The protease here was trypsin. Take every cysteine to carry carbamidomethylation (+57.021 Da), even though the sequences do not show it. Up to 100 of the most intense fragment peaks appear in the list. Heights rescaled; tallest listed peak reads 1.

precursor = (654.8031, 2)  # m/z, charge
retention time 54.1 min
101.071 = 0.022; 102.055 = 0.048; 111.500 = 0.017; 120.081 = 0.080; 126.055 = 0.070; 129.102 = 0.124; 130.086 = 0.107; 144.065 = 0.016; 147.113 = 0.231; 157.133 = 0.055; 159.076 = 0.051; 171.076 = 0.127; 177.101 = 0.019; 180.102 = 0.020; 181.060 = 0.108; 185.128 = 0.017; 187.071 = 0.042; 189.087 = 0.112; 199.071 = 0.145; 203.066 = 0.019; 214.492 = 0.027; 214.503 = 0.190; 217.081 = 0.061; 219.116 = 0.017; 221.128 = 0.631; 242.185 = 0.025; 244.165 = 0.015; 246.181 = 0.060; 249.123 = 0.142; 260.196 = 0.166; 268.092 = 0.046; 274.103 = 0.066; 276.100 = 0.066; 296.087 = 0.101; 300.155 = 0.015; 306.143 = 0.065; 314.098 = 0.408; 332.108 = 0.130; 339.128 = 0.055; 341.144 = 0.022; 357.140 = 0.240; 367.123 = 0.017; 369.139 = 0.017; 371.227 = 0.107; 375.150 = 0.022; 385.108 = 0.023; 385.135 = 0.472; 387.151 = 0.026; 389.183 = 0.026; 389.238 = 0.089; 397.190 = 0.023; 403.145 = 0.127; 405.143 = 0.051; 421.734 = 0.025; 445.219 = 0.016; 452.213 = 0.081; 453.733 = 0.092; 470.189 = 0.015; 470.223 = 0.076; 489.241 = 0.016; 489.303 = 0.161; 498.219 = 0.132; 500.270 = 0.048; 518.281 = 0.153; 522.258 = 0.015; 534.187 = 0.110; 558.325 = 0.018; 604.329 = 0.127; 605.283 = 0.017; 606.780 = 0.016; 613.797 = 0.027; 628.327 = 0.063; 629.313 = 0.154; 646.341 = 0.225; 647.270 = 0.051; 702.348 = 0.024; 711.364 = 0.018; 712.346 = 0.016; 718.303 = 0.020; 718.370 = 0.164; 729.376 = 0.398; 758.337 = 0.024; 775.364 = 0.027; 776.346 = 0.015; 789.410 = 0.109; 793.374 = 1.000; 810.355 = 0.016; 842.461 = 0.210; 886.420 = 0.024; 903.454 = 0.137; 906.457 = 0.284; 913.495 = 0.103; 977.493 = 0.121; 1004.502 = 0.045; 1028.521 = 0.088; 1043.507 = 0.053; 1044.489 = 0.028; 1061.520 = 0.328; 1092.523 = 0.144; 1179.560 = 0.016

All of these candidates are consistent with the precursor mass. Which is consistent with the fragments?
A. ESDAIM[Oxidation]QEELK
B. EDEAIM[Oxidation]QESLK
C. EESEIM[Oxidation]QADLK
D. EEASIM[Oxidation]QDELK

Choice A, ESDAIM[Oxidation]QEELK.

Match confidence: 99%
Fragment annotation: 147.113 = y1; 260.196 = y2; 389.238 = y3; 518.281 = y4; 646.341 = y5; 793.374 = y6; 397.190 = y6^2; 906.457 = y7; 453.733 = y7^2; 977.493 = y8; 1092.523 = y9; 1179.560 = y10; 217.081 = b2; 332.108 = b3; 403.145 = b4; 129.102 = y1-18; 130.086 = y1-17; 242.185 = y2-18; 371.227 = y3-18; 500.270 = y4-18; 628.327 = y5-18; 629.313 = y5-17; 729.376 = y6-64; 775.364 = y6-18; 776.346 = y6-17; 842.461 = y7-64; 421.734 = y7-64^2; 445.219 = y7-17^2; 913.495 = y8-64; 1028.521 = y9-64; 199.071 = b2-18; 314.098 = b3-18; 385.135 = b4-18; 498.219 = b5-18; 102.055 = a1; 189.087 = a2; 375.150 = a4; 157.133 = internal-AI-28; 159.076 = internal-DA-28; 185.128 = internal-AI; 187.071 = internal-DA; 203.066 = internal-SD; 274.103 = internal-SDA; 276.100 = internal-M[Oxidation]Q; 300.155 = internal-DAI; 369.139 = internal-QEE-18; 387.151 = internal-QEE; 389.183 = internal-IM[Oxidation]Q; 405.143 = internal-M[Oxidation]QE; 534.187 = internal-M[Oxidation]QEE; 101.071 = imm Q